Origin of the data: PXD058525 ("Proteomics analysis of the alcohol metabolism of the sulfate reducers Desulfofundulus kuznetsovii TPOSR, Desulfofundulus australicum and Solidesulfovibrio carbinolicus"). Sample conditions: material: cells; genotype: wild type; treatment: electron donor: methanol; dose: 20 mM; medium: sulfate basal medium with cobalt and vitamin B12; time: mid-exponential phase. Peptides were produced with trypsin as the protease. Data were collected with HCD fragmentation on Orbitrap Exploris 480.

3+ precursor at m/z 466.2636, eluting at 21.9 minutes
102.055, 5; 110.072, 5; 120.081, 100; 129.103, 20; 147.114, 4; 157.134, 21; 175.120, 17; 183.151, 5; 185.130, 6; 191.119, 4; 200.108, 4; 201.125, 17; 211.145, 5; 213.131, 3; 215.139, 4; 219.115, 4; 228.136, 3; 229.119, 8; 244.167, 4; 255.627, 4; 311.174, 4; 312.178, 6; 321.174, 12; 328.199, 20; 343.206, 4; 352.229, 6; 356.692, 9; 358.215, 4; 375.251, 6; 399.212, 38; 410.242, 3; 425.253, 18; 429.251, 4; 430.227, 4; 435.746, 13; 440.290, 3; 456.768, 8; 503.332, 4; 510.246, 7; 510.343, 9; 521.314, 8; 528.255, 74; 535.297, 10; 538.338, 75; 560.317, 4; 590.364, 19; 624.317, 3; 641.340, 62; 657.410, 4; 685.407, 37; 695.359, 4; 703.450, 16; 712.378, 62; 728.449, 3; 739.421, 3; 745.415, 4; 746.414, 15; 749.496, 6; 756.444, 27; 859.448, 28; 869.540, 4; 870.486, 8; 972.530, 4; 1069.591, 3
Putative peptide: KGAAPLFALESHR (99%)
Modified residues: none
Protein match: WD40 repeat domain-containing protein (C3Y92_08120, A0A4P6HKN5)
Position in protein: 299-311
Peaks accounted for:
- 102.055: imm E
- 110.072: imm H
- 120.081: imm F
- 157.134: internal AL-CO
- 175.120: y1+
- 183.151: internal PL-CO
- 185.130: internal AL
- 191.119: internal FA-CO
- 200.108: y3++
- 211.145: internal PL
- 213.131: b5++
- 219.115: internal FA
- 255.627: y4-H2O++
- 311.174: b4-NH3+
- 312.178: y2+
- 321.174: y5++
- 328.199: b4+
- 343.206: b7++
- 356.692: y6++
- 358.215: internal PLF
- 399.212: y3+
- 425.253: b5+
- 429.251: internal APLF
- 430.227: y7++
- 510.246: y4-H2O+
- 510.343: a6+
- 521.314: b6-NH3+
- 528.255: y4+
- 535.297: y9++
- 538.338: b6+
- 624.317: y5-NH3+
- 641.340: y5+
- 657.410: a7+
- 685.407: b7+
- 712.378: y6+
- 728.449: a8+
- 739.421: b8-NH3+
- 756.444: b8+
- 859.448: y7+
- 972.530: y8+
- 1069.591: y9+